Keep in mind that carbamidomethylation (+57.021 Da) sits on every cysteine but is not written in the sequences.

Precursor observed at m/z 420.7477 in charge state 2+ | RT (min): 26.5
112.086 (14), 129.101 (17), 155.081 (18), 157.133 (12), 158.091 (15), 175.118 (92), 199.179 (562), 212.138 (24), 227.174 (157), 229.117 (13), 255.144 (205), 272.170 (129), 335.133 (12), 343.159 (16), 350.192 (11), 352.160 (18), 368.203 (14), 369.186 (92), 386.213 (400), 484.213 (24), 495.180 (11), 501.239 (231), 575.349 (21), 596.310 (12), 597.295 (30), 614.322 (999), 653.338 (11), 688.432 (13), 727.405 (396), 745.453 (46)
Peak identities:
m/z 175.118: y1
m/z 272.170: y2
m/z 386.213: y3
m/z 501.239: y4
m/z 614.322: y5
m/z 727.405: y6
m/z 227.174: b2
m/z 158.091: y1-17
m/z 255.144: y2-17
m/z 368.203: y3-18
m/z 369.186: y3-17
m/z 484.213: y4-17
m/z 596.310: y5-18
m/z 597.295: y5-17
m/z 199.179: a2
m/z 229.117: int(LD)
m/z 343.159: int(LDN)
m/z 112.086: R-17 immonium
Leading candidate: ILLDNPR
Confidence: 99%
Other contenders: none found
Modifications: none | Formula: C37H65N11O11 | Matched intensity: 94% | Bonds covered: 6 of 6 | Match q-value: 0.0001 | Neutral mass: 839.481 Da

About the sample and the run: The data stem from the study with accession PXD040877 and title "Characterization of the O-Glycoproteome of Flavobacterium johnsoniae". The sample was obtained from Flavobacterium johnsoniae UW101. The sample: strain: UW101; material: soluble fraction; extract: SDS-PAGE gel bands, trypsin digest. The proteins had been digested by trypsin. The spectra were recorded on Orbitrap Fusion Lumos.